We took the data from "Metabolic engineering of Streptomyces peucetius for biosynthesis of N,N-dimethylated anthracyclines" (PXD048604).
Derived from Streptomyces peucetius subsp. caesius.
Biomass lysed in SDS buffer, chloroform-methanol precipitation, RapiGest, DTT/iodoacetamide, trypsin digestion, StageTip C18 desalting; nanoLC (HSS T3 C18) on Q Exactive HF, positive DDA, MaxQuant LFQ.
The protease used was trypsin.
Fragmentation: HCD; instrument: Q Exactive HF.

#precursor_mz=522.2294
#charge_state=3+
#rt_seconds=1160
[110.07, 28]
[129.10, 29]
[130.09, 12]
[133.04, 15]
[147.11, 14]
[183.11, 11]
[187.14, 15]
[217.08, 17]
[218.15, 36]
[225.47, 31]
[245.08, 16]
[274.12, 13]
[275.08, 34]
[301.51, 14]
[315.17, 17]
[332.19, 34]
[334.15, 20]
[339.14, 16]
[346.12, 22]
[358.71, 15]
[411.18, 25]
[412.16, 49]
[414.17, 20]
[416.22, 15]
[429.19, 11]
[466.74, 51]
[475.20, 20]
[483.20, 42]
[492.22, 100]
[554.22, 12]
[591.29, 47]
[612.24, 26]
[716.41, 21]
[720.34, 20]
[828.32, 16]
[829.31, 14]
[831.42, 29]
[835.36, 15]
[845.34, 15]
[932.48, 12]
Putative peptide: QYHAETDEVC[Carbamidomethyl]NAK
Estimated confidence: 99%
Formula: C64H97N19O25S
Monoisotopic mass: 1563.6624 Da
Matched intensity: 71%
Measured neutral mass: 1563.666 Da
Annotated peaks: 147.11 y1, 218.15 y2, 332.19 y3, 492.22 y4, 591.29 y5, 720.34 y6, 835.36 y7, 429.19 b3, 845.34 b7, 129.10 y1-H2O, 130.09 y1-NH3, 315.17 y3-NH3, 475.20 y4-NH3, 274.12 b2-H2O, 411.18 b3-H2O, 412.16 b3-NH3, 483.20 b4-NH3, 612.24 b5-NH3, 828.32 b7-NH3, 414.17 b7-H2O²⁺, 217.08 internal TD, 245.08 internal DE, 275.08 internal C[Carbamidomethyl]N, 346.12 internal C[Carbamidomethyl]NA, 110.07 imm. H, 133.04 imm. C(cam)